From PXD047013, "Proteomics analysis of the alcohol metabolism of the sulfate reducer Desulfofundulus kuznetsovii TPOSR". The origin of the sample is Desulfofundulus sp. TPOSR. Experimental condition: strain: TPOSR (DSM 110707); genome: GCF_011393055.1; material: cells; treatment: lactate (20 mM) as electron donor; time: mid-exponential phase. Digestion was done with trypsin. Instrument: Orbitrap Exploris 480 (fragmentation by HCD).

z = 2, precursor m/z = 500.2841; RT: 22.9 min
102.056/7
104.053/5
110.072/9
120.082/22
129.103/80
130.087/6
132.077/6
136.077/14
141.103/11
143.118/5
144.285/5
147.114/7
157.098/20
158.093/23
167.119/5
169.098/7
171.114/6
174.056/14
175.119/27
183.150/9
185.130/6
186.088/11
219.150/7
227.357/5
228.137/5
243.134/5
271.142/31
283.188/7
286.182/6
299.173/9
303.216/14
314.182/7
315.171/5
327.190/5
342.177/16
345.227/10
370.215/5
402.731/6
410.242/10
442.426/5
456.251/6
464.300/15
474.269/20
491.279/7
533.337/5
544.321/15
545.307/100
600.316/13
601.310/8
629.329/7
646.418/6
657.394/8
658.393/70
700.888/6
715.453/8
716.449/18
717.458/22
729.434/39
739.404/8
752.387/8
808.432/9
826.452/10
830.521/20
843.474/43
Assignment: GVNALAEAVR [99%]
Modified residues: none | Molecular formula: C42H74N14O14 | Error: +2.8 ppm | Explained intensity: 60% | Backbone bonds with an ion: 7 of 9 | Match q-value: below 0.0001 | Source protein: Chaperonin GroEL (groEL, A0A1M6E6S5) | Protein positions: 19-28 | Precursor neutral mass: 998.554 Da | Order taken from the database: G1-V2, A8-V9
Matched peaks: [(175.12, "y1"), (345.23, "y3"), (474.27, "y4"), (545.31, "y5"), (658.39, "y6"), (729.43, "y7"), (843.47, "y8"), (157.10, "b2"), (271.14, "b3"), (342.18, "b4"), (158.09, "y1-NH3"), (826.45, "y8-NH3"), (808.43, "b9-NH3"), (129.10, "a2"), (314.18, "a4"), (491.28, "prec-H2O^2"), (143.12, "int(AV-CO)"), (171.11, "int(AV)"), (185.13, "int(AL)"), (186.09, "int(NA)"), (299.17, "int(NAL)"), (102.06, "Imm-E")]